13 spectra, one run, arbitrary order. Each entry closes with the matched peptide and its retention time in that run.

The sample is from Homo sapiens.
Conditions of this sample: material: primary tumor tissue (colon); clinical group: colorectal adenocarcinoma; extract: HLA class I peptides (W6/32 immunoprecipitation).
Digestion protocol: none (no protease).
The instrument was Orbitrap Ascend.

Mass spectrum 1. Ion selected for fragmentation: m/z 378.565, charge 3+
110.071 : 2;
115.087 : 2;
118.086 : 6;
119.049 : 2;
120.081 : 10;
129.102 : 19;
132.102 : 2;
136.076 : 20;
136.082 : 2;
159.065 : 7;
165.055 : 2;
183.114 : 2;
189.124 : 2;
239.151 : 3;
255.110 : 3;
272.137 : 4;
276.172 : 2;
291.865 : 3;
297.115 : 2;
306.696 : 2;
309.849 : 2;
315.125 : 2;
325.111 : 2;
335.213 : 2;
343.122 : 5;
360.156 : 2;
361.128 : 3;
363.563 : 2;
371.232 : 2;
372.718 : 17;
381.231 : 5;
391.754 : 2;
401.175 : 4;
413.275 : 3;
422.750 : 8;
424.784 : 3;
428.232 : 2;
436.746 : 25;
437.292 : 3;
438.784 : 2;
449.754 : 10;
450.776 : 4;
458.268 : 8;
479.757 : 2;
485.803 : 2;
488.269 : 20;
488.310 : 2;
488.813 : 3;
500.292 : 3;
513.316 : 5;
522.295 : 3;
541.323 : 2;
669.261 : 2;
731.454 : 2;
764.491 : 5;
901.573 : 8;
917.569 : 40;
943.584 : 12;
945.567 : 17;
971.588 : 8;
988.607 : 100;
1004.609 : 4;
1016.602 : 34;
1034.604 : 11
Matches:
  DRRIKLYAV - high, 99%
Fragment matches: 118.086 = y1; 136.076 = imm(Y); 189.124 = y2; 255.110 = b2-NH3; 272.137 = b2; 335.213 = b5++; 391.754 = b6++; 428.232 = b3; 500.292 = b8-NH3++; 541.323 = b4; 764.491 = b6-H2O; 917.569 = a7; 945.567 = b7; 988.607 = a8; 1016.602 = b8
Eluted at 52.5 min

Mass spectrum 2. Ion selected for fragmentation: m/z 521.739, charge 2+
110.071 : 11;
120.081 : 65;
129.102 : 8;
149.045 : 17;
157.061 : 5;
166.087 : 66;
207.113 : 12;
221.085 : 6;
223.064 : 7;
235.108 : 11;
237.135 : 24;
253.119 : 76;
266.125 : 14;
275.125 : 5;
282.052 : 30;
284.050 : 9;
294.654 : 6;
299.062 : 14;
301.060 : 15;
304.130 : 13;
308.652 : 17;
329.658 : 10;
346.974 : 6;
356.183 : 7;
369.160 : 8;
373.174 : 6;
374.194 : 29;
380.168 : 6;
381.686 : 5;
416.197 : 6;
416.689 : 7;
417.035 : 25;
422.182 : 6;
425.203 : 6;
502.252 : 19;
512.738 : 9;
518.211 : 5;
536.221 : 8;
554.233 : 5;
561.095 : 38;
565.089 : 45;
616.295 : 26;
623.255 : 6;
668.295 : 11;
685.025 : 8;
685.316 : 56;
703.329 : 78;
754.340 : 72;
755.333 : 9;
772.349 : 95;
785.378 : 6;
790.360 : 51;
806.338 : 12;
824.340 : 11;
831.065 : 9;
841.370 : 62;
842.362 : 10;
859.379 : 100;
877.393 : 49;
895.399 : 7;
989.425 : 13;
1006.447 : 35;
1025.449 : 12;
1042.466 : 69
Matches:
  VHHQNSSSF - high, 99%
Fragment matches: 110.071 = imm(H); 120.081 = imm(F); 166.087 = y1; 235.108 = y2-H2O; 237.135 = b2; 253.119 = y2; 266.125 = internal HQ; 275.125 = internal HH; 308.652 = b5++; 356.183 = b3-H2O; 374.194 = b3; 380.168 = internal HQN; 502.252 = b4; 512.738 = precursor-H2O++; 616.295 = b5; 685.316 = b6-H2O; 703.329 = b6; 772.349 = b7-H2O; 790.360 = b7; 806.338 = y7; 859.379 = b8-H2O; 877.393 = b8; 1042.466 = precursor
Eluted at 13.8 min

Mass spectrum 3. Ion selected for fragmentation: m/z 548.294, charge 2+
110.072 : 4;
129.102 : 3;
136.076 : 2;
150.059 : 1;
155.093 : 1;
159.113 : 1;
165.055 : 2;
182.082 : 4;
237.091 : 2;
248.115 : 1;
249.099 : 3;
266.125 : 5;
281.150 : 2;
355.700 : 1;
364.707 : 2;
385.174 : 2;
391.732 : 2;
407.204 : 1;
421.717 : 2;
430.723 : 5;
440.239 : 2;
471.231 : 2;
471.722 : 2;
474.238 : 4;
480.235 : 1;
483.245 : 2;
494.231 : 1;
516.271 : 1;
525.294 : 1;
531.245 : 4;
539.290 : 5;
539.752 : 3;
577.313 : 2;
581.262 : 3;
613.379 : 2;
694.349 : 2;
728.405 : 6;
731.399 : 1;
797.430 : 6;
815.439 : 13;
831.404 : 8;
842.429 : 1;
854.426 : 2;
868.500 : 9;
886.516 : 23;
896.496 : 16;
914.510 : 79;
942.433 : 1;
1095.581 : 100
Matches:
  RKKEADSVY - high, 99%
Fragment matches: 136.076 = imm(Y); 182.082 = y1; 281.150 = y2; 355.700 = b6-H2O++; 364.707 = b6++; 539.290 = precursor-H2O++; 613.379 = b5; 728.405 = b6; 797.430 = b7-H2O; 815.439 = b7; 886.516 = a8; 896.496 = b8-H2O; 914.510 = b8; 1095.581 = precursor
Another precursor seems to contribute: HQHLSKESM (2+, m/z 548.76): 150.059 = y1; 237.091 = y2; 266.125 = b2; 494.231 = y4; 516.271 = b4; 581.262 = y5; 694.349 = y6; 731.399 = b6; 831.404 = y7
Eluted at 14.2 min

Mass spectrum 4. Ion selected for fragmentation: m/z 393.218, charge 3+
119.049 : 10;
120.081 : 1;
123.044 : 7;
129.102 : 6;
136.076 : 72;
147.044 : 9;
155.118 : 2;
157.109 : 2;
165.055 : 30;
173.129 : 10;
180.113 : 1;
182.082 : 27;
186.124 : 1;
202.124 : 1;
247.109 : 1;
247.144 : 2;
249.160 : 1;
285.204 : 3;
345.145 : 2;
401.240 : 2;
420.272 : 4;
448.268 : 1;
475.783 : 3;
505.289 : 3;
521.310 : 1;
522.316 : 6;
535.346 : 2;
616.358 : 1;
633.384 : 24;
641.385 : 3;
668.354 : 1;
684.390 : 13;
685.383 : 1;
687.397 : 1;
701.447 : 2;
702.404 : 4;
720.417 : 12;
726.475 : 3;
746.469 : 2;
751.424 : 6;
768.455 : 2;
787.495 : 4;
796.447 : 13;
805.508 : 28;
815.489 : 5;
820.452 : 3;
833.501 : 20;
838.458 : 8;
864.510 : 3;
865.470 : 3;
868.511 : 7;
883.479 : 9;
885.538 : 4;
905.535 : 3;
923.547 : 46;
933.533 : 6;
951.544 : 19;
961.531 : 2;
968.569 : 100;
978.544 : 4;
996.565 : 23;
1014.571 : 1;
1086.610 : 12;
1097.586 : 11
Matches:
  RKYGKSLYY - high, 99%
Fragment matches: 136.076 = imm(Y); 182.082 = y1; 285.204 = b2; 345.145 = y2; 420.272 = a3; 448.268 = b3; 505.289 = b4; 616.358 = b5-NH3; 633.384 = b5; 702.404 = b6-H2O; 720.417 = b6; 805.508 = a7; 815.489 = b7-H2O; 833.501 = b7; 968.569 = a8; 996.565 = b8
Eluted at 33.7 min

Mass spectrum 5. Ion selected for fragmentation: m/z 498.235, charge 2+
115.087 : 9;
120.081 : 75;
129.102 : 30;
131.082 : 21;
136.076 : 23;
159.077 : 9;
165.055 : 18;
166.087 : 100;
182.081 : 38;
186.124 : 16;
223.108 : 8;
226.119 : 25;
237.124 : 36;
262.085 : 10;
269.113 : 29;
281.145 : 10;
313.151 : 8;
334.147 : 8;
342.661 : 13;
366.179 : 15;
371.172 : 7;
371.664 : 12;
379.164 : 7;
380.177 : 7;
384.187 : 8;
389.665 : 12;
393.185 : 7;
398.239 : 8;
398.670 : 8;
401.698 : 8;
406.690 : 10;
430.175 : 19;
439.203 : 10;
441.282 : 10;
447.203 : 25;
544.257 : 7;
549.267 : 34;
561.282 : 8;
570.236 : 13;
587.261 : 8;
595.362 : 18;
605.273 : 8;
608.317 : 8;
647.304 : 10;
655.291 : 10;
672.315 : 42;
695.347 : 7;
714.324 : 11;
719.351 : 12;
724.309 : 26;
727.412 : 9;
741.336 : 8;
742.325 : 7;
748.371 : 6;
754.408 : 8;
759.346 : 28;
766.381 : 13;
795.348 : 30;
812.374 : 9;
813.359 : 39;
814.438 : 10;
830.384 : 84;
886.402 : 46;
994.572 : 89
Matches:
  GKM[Oxidation]NPQSAF - high, 99%
Fragment matches: 120.081 = imm(F); 131.082 = internal SA-CO; 159.077 = internal SA; 166.087 = y1; 186.124 = b2; 226.119 = internal PQ; 237.124 = y2; 262.085 = internal M[Oxidation]N; 313.151 = internal PQS; 371.172 = b7-H2O++; 371.664 = b7-NH3++; 380.177 = b7++; 384.187 = internal PQSA; 406.690 = b8-H2O++; 430.175 = b4-NH3; 447.203 = b4; 544.257 = b5; 549.267 = y5; 608.317 = b6-CH4SO; 655.291 = b6-NH3; 672.315 = b6; 695.347 = b7-CH4SO; 741.336 = b7-H2O; 742.325 = b7-NH3; 759.346 = b7; 766.381 = b8-CH4SO; 812.374 = b8-H2O; 813.359 = b8-NH3; 830.384 = b8
Eluted at 30.8 min

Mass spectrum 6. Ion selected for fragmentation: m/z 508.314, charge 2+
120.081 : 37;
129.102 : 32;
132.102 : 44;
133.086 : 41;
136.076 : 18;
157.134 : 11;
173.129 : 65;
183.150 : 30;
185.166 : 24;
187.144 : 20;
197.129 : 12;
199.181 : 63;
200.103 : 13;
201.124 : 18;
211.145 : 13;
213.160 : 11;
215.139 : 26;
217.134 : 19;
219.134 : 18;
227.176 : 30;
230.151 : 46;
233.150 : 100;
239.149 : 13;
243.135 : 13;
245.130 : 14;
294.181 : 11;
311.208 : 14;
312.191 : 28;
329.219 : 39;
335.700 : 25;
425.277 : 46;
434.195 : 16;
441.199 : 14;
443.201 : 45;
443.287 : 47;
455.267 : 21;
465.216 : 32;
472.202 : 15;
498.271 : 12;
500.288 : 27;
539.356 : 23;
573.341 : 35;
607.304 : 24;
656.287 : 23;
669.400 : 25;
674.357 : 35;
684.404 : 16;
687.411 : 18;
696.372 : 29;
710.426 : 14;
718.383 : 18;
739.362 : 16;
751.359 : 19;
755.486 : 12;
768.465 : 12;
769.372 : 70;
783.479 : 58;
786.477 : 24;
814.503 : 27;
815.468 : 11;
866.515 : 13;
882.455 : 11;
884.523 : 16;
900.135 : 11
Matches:
  TKVPFPLTL - high, 99%
Fragment matches: 120.081 = imm(F); 132.102 = y1; 215.139 = y2-H2O; 230.151 = b2; 233.150 = y2; 311.208 = b3-H2O; 312.191 = b3-NH3; 329.219 = b3; 335.700 = b6++; 425.277 = y4-H2O; 443.287 = y4; 455.267 = internal PFPL; 573.341 = b5; 669.400 = y6-H2O; 687.411 = y6; 755.486 = a7; 768.465 = y7-H2O; 783.479 = b7; 786.477 = y7; 866.515 = b8-H2O; 884.523 = b8
Eluted at 104.4 min

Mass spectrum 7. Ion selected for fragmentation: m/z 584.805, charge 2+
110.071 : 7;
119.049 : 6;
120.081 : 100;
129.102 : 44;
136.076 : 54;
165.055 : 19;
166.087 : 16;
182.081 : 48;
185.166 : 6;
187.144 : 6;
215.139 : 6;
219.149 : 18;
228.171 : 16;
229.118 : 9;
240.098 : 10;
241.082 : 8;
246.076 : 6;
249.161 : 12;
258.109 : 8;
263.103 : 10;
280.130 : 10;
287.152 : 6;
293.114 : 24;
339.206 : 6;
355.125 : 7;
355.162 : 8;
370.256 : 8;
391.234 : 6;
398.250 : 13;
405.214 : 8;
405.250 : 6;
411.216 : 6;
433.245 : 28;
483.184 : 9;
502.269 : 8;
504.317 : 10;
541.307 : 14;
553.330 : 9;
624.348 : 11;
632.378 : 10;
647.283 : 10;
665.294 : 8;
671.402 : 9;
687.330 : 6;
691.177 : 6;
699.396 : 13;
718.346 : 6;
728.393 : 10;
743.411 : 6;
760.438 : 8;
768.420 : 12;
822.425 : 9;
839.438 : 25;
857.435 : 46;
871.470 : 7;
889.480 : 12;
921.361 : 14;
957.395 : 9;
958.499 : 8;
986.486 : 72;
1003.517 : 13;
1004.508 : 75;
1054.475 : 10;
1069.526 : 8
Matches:
  VKYIQQENF - high, 99%
Fragment matches: 120.081 = imm(F); 136.076 = imm(Y); 166.087 = y1; 228.171 = b2; 263.103 = y2-NH3; 280.130 = y2; 391.234 = b3; 405.214 = internal YIQ; 405.250 = internal KYI; 502.269 = b8++; 504.317 = b4; 632.378 = b5; 647.283 = y5-H2O; 665.294 = y5; 743.411 = b6-NH3; 760.438 = b6; 871.470 = b7-H2O; 889.480 = b7; 986.486 = b8-NH3; 1003.517 = b8; 1069.526 = y8
Eluted at 57.5 min

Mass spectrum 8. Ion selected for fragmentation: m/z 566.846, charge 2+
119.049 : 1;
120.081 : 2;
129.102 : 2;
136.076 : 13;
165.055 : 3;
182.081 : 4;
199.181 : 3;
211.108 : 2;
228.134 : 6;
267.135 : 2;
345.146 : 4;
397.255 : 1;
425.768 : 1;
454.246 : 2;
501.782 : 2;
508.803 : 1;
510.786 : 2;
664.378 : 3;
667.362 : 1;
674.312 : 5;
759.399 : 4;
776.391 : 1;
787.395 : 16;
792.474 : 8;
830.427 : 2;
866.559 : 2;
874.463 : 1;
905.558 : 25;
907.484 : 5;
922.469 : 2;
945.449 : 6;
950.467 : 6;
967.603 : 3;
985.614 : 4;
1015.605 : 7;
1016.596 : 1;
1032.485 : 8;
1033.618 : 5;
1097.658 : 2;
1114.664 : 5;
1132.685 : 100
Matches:
  VQIKRLQTF - high, 99%
Fragment matches: 120.081 = imm(F); 211.108 = b2-NH3; 228.134 = b2; 267.135 = y2; 508.803 = y8-NH3++; 664.378 = y5; 792.474 = y6; 866.559 = b7; 905.558 = y7; 967.603 = b8; 1015.605 = y8-H2O; 1016.596 = y8-NH3; 1033.618 = y8; 1132.685 = precursor
Eluted at 54.7 min

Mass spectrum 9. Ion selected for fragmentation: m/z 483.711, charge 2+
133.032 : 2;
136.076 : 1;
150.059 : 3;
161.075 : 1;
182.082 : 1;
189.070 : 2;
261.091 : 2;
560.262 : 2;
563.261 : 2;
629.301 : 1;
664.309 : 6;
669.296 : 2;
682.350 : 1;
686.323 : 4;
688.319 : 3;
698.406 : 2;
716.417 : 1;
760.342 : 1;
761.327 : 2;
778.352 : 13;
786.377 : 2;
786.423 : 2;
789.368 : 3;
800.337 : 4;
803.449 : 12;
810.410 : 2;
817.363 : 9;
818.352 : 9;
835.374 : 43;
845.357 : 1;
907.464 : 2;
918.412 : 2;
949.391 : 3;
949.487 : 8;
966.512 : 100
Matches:
  MGNTRQEM - high, 99%
Fragment matches: 150.059 = y1; 161.075 = a2; 189.070 = b2; 261.091 = y2-H2O; 560.262 = b5; 563.261 = y4; 664.309 = y5; 688.319 = b6; 760.342 = y6-H2O; 761.327 = y6-NH3; 778.352 = y6; 789.368 = a7; 800.337 = b7-NH3; 817.363 = b7; 818.352 = y7-NH3; 835.374 = y7
Eluted at 19.2 min

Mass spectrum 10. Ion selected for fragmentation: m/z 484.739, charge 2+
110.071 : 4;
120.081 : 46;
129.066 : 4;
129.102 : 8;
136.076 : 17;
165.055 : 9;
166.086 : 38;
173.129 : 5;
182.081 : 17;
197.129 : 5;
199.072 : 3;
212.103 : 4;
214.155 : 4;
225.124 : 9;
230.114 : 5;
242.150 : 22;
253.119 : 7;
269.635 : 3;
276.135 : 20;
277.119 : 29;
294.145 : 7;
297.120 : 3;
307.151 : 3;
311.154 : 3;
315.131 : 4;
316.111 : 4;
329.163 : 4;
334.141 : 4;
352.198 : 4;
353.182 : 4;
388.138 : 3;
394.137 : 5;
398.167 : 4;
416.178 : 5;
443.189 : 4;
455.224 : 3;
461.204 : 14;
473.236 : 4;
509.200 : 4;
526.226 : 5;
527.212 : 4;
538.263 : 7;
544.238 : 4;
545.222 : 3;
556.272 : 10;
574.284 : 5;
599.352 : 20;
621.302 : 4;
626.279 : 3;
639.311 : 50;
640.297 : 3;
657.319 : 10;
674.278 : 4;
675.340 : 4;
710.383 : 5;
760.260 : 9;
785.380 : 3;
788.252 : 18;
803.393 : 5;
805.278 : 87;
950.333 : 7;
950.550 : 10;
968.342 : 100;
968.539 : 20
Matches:
  IQSGSTTQF - high, 99%
Fragment matches: 120.081 = imm(F); 166.086 = y1; 214.155 = a2; 225.124 = b2-NH3; 242.150 = b2; 276.135 = y2-H2O; 277.119 = y2-NH3; 294.145 = y2; 455.224 = b5-H2O; 473.236 = b5; 556.272 = b6-H2O; 574.284 = b6; 640.297 = y6; 657.319 = b7-H2O; 785.380 = b8-H2O; 803.393 = b8
Eluted at 41.6 min

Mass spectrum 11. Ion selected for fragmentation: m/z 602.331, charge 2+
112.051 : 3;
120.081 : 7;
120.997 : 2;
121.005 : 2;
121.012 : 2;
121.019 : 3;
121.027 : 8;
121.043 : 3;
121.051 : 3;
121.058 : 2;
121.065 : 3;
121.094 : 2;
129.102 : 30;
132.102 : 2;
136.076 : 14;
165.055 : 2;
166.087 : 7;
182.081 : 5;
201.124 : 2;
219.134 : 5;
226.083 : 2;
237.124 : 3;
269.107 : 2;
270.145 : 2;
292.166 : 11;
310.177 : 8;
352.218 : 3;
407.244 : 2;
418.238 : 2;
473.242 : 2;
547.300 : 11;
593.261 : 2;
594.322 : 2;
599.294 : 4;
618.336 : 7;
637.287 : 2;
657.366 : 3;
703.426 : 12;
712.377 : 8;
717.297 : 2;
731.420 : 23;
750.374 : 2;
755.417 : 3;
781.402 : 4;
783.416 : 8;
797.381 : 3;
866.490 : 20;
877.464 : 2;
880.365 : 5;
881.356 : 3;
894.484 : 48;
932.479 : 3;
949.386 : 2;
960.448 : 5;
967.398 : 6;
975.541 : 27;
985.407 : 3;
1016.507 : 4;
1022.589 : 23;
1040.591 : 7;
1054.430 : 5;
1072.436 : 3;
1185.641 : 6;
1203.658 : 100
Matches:
  RKFDAIYKY - high, 99%
Fragment matches: 120.081 = imm(F); 136.076 = imm(Y); 182.081 = y1; 292.166 = y2-H2O; 310.177 = y2; 473.242 = y3; 547.300 = b4; 618.336 = b5; 657.366 = y5; 703.426 = a6; 731.420 = b6; 866.490 = a7; 877.464 = b7-NH3; 894.484 = b7; 1022.589 = b8; 1203.658 = precursor
Eluted at 50.2 min

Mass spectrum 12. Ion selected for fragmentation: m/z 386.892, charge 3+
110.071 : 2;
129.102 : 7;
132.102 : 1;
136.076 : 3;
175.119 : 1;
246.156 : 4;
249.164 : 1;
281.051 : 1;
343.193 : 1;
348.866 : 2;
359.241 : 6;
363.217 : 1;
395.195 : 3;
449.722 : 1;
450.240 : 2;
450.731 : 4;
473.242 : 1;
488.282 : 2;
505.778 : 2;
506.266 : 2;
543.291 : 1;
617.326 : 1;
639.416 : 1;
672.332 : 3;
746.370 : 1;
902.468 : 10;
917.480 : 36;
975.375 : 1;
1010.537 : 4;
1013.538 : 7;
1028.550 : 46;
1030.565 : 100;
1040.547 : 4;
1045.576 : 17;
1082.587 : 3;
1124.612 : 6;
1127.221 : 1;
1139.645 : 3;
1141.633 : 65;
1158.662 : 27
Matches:
  KKREEEARL - high, 99%
Fragment matches: 129.102 = b2++; 132.102 = y1; 359.241 = y3; 488.282 = y4; 505.778 = b8-NH3++; 543.291 = internal KREE; 617.326 = y5; 746.370 = y6; 902.468 = y7; 1010.537 = b8-NH3; 1013.538 = y8-NH3; 1030.565 = y8; 1158.662 = precursor
Eluted at 12.0 min

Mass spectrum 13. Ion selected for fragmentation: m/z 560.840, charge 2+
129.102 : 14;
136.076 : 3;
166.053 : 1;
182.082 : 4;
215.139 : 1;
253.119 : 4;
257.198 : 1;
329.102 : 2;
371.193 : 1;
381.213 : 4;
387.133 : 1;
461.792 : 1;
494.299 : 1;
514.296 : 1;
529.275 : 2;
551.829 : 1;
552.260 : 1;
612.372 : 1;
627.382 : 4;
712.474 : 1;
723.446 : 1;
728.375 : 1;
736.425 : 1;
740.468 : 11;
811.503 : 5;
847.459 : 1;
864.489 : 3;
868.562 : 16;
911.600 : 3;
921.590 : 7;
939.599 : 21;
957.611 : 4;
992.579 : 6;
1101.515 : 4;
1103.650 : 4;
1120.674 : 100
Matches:
  KKQEIIKAY - high, 99%
Fragment matches: 136.076 = imm(Y); 182.082 = y1; 253.119 = y2; 257.198 = b2; 371.193 = internal QEI; 381.213 = y3; 461.792 = b8-NH3++; 494.299 = y4; 514.296 = b4; 627.382 = b5; 712.474 = a6; 723.446 = b6-NH3; 736.425 = y6; 740.468 = b6; 847.459 = y7-NH3; 864.489 = y7; 868.562 = b7; 911.600 = a8; 921.590 = b8-H2O; 939.599 = b8; 992.579 = y8; 1120.674 = precursor
Eluted at 28.3 min